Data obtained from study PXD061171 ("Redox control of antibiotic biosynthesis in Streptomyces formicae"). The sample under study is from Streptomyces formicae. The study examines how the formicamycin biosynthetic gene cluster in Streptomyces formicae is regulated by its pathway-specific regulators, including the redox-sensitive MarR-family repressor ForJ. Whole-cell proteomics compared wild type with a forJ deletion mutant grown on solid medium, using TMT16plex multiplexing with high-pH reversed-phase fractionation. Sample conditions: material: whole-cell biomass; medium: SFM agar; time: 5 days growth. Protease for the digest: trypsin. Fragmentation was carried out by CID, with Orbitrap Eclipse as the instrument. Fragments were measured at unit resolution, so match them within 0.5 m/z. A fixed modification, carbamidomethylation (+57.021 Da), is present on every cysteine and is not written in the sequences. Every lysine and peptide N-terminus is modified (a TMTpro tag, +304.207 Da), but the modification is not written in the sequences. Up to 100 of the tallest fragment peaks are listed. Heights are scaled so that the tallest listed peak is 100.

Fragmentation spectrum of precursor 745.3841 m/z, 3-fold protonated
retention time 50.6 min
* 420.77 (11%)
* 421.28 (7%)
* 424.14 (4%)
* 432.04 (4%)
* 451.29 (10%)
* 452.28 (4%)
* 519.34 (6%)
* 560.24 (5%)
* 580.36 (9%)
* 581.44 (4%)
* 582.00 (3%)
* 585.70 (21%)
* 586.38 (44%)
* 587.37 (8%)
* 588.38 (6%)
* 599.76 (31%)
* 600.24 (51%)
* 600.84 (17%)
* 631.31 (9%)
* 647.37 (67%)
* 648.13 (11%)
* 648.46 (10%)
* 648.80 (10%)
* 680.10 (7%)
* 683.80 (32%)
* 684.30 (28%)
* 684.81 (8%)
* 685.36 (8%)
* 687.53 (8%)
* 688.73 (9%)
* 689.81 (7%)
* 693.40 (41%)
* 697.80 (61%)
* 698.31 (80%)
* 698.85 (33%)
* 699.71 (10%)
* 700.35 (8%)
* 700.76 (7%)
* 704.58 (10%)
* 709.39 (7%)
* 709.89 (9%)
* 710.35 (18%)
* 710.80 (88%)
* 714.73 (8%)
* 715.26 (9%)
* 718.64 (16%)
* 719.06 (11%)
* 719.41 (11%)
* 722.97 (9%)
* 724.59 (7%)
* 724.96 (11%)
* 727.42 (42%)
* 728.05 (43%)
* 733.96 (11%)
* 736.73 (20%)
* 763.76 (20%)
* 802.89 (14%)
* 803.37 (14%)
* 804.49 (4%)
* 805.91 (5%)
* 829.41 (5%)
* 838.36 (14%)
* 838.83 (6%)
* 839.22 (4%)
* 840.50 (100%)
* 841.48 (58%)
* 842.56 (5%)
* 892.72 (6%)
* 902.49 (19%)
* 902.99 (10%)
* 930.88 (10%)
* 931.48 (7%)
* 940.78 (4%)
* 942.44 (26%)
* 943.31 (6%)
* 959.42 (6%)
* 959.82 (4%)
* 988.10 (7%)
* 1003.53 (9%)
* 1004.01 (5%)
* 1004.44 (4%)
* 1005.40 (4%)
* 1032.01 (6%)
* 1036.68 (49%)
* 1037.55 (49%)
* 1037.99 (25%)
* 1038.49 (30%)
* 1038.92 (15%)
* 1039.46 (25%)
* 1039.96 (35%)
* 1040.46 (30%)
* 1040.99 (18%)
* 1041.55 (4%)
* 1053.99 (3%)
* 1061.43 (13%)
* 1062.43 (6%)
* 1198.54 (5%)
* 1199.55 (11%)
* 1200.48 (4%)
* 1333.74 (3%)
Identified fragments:
  420.77 y4++
  451.29 y1+
  580.36 y2+
  581.44 y2+ isotope
  600.24 b8++
  698.31 b10++
  840.50 y4+
  841.48 y4+ isotope
  1036.68 y6+
  1061.43 b7+
  1062.43 b7+ isotope
  1198.54 b8+
What it could be:
1) PANCPCGHPVPYEK - 95%
PTMs: only the fixed ones | Molecular formula: C86[13C]14H154N22[15N]4O27S2 | Monoisotopic mass: 2233.1269 Da | Protein: UPF0225 protein KY5_1532c (KY5_1532c, A0A291Q457) | Location: 17-30